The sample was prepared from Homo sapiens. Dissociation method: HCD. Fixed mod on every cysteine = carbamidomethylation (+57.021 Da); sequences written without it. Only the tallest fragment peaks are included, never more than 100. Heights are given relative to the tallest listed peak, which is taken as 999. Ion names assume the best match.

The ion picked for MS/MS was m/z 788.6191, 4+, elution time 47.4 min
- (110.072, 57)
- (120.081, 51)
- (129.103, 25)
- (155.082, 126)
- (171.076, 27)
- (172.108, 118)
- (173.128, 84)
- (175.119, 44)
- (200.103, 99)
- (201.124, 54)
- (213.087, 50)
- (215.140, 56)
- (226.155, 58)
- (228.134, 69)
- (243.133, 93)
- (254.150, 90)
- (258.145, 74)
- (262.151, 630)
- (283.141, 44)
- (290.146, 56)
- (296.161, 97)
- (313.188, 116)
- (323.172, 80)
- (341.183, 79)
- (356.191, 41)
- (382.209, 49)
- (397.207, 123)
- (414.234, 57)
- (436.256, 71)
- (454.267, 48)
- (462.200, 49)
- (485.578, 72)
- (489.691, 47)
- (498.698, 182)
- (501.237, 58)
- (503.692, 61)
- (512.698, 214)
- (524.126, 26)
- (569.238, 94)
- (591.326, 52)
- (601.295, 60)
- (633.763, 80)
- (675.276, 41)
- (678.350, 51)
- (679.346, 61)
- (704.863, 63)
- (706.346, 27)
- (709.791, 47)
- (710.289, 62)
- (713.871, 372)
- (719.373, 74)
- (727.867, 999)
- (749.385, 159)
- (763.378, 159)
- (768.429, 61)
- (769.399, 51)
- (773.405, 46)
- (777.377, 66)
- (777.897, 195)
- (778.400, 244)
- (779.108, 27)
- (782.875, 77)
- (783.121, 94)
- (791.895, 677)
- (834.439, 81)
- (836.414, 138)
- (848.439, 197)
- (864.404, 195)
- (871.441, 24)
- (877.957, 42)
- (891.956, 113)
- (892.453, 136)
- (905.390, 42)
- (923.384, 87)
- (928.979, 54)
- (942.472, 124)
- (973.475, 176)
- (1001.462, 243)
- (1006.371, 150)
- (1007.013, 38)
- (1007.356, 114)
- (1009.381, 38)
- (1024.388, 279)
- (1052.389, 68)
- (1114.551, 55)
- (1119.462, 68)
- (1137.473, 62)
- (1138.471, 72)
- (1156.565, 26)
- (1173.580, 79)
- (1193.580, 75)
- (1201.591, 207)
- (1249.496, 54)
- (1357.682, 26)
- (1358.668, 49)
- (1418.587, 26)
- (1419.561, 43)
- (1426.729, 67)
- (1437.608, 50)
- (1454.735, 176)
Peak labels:
imm. H	110.072
imm. F	120.081
y1	175.119
int PGV	254.150
int SIG	258.145
y2	262.151
int GAPG	283.141
int PGVS	341.183
b4-18	397.207
int PGVSI	454.267
int LTSC	462.200
int PGVSIH	591.326
y6	678.350
y14-18^2	704.863
y14^2	713.871
y7	749.385
y16^2	777.897
y16^2 iso1	778.400
y17^2	834.439
y8	836.414
y18^2	877.957
y9	973.475
y11-17	1156.565
y11	1173.580
y14	1426.729
Rank 1: [+42.0106]-ALTSCGFDCLETSIGAPGVSIHSATSLDSR (90%)
PTMs: acetylation on the N-terminus; Calculated mass: 3150.4598 Da; Matched intensity: 28%; Protein's organism: Homo sapiens; Neutral mass: 3150.447 Da